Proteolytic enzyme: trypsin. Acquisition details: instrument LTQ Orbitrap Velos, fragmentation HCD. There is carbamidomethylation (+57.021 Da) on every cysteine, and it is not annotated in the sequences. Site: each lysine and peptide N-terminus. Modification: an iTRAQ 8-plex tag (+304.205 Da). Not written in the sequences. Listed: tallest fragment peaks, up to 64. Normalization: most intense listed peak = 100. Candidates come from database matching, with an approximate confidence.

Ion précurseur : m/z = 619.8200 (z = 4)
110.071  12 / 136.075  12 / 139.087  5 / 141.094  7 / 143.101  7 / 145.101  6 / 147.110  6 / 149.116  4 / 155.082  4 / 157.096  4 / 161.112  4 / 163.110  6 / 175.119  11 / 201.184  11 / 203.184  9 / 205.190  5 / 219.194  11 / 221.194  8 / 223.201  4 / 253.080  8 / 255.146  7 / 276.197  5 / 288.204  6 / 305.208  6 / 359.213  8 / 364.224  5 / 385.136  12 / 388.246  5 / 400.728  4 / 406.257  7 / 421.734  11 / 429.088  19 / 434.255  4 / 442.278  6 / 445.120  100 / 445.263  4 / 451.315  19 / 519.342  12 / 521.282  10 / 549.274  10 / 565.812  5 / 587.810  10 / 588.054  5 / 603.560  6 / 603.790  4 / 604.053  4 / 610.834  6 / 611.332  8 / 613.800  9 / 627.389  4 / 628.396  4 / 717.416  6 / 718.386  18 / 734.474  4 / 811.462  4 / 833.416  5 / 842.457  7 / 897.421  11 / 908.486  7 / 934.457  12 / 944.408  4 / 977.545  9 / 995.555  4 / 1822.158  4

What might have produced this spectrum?
TLHADPGDDPGTPSPSPEIIR - 0.99

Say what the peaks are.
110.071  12 immonium H / 136.075  12 unknown / 139.087  5 unknown / 141.094  7 unknown / 143.101  7 unknown / 145.101  6 unknown / 147.110  6 unknown / 149.116  4 unknown / 155.082  4 unknown / 157.096  4 unknown / 161.112  4 unknown / 163.110  6 unknown / 175.119  11 y1 / 201.184  11 unknown / 203.184  9 unknown / 205.190  5 unknown / 219.194  11 unknown / 221.194  8 unknown / 223.201  4 unknown / 253.080  8 unknown / 255.146  7 unknown / 276.197  5 unknown / 288.204  6 y2 / 305.208  6 whole tag / 359.213  8 unknown / 364.224  5 b4 2+ / 385.136  12 unknown / 388.246  5 unknown / 400.728  4 unknown / 406.257  7 b1 / 421.734  11 b5 2+ / 429.088  19 unknown / 434.255  4 unknown / 442.278  6 unknown / 445.120  100 unknown / 445.263  4 unknown / 451.315  19 unknown / 519.342  12 b2 / 521.282  10 unknown / 549.274  10 unknown / 565.812  5 unknown / 587.810  10 unknown / 588.054  5 unknown / 603.560  6 unknown / 603.790  4 unknown / 604.053  4 unknown / 610.834  6 unknown / 611.332  8 unknown / 613.800  9 b9 2+ / 627.389  4 y5 / 628.396  4 a3 / 717.416  6 unknown / 718.386  18 unknown / 734.474  4 unknown / 811.462  4 y7 / 833.416  5 b14 2+ / 842.457  7 b5 / 897.421  11 unknown / 908.486  7 unknown / 934.457  12 unknown / 944.408  4 unknown / 977.545  9 y9-H2O / 995.555  4 y9 / 1822.158  4 unknown

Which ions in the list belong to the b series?
b1, b2, b4, b5, b9 and b14.

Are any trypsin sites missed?
No missed sites.

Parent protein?
Gem-interacting protein (Gmip, D3ZA46, Rattus norvegicus), residues 646 to 666.